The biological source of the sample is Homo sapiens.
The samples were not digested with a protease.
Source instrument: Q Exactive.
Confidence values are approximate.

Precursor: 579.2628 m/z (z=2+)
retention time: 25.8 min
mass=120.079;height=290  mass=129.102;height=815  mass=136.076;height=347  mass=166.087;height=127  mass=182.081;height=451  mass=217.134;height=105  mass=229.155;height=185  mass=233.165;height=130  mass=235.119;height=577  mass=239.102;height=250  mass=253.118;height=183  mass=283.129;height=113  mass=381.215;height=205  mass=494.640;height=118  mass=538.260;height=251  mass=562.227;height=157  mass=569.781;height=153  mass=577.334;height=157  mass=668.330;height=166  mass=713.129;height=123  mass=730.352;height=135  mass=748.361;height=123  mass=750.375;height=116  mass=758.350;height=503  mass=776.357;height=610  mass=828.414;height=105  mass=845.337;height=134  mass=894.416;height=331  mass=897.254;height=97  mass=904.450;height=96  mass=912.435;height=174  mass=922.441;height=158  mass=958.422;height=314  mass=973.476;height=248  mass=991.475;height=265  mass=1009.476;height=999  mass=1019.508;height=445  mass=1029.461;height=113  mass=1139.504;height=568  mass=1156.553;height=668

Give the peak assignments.
136.076,immonium Y
182.081,y(1)
239.102,y(2)
668.330,b(6)-NH3
845.337,y(7)
958.422,y(8)
1029.461,y(9)

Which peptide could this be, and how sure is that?
QALKEDM(ox)SGY
Conf.: 0.99

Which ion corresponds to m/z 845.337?
m/z 845.337 represents y(7), namely the last 7 residues (KEDMSGY), charge 1+.

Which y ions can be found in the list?
y1, y2, y7, y8 and y9.